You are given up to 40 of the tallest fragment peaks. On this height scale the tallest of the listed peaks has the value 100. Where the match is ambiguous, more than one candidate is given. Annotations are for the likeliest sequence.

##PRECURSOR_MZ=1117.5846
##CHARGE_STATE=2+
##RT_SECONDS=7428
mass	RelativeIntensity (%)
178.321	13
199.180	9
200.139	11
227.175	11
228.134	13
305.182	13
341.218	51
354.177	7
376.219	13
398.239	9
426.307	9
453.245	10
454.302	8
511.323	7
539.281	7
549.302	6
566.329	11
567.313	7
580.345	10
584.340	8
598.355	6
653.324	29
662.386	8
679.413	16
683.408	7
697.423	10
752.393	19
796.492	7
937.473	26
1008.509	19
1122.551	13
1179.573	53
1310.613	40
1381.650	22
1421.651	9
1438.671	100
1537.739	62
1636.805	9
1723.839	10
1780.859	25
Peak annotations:
1438.671	y15
1537.739	y16
1179.573	y12
341.218	b3
1310.613	y13
653.324	y6
937.473	y9
1780.859	y19
1381.650	y14
752.393	y7
1008.509	y10
679.413	b7-H2O
376.219	y4
228.134	IN internal
1122.551	y11
305.182	y3
200.139	y2-H2O
227.175	b2
697.423	b7
580.345	b6-H2O
1723.839	y18
199.180	a2
1636.805	y17
1421.651	y15-NH3
398.239	INIG internal
426.307	a4
454.302	b4
539.281	y5
796.492	b8
511.323	b5
598.355	b6
Shortlist:
1. IINIGSVVGAMGNAGQVNYASAK 0.99
Mods: none
Elemental formula: C96H160N28O31S
Calculated mass: 2233.1525 Da
Error: +1.0 ppm
Explained intensity: 89%
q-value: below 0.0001

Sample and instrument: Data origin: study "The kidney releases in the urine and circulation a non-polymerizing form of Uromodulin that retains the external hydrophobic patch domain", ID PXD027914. Recorded for this sample: organism: Homo sapiens; method: Orbitrap Fusion Lumos, trypsin digest, EThcD. Peptides were generated by digestion with trypsin. Frag. method: HCD.